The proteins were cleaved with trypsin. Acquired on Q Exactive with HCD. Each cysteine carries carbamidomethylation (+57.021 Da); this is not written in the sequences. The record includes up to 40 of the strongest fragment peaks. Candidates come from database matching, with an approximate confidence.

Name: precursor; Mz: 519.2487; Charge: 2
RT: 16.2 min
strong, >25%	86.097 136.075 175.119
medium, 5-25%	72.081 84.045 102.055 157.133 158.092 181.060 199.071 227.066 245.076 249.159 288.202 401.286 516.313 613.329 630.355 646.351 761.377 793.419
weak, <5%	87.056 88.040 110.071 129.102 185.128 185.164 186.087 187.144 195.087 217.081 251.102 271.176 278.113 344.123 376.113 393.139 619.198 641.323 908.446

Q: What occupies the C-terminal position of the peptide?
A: Arginine (R).

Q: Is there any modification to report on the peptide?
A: No.

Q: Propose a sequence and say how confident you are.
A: {"EDYNDIIR": "99%"}

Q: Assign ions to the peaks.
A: y1 +R = 175.119, y2 +I = 288.202, y3 +I = 401.286, y4 +D = 516.313, y5 +N = 630.355, y6 +Y = 793.419, y7 +D = 908.446, b2 +ED = 245.076, y1-NH3 = 158.092, y2-NH3 = 271.176, y5-NH3 = 613.329, b2-H2O = 227.066, b5-H2O = 619.198, a1 = 102.055, a2 = 217.081, int(YN) = 278.113, int(DYN) = 393.139, imm(E-H2O) = 84.045, imm(L/I) = 86.097, imm(N) = 87.056, imm(D) = 88.040, imm(Y) = 136.075